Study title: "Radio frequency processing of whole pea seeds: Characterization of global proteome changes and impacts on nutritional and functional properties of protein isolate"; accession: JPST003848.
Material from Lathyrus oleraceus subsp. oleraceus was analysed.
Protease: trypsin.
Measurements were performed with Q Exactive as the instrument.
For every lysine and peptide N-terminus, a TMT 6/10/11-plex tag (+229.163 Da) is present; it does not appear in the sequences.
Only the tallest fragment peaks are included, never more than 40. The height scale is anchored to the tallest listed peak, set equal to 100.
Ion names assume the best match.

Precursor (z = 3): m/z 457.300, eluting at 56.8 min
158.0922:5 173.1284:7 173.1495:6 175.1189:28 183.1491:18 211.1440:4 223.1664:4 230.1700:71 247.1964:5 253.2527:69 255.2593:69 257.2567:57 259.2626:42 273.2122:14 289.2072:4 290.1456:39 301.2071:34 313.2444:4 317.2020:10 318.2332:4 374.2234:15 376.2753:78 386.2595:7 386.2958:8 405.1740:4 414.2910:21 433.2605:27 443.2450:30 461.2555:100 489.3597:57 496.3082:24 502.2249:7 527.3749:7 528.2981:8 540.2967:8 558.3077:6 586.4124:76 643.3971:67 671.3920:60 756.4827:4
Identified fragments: y1+ +K (376.2753) | y2+ +L (489.3597) | y3+ +P (586.4124) | b1+ +S (317.2020) | b2+ +G (374.2234) | b3+ +S (461.2555) | b4+ +P (558.3077) | b5+ +L (671.3920) | b3-H2O+ (443.2450) | b4-H2O+ (540.2967) | a1+ (289.2072) | a3+ (433.2605) | a5+ (643.3971) | internal PL-CO (183.1491) | internal PL (211.1440) | intact tag (230.1700)
Interpretation: SGSPLIPLK
Match probability: 0.99
Modified residues: only the fixed ones; Monoisotopic mass: 1368.8746 Da; Intensity explained: 57%; Cleavages seen: 8 of 8; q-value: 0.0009; Residues the ladder does not order: none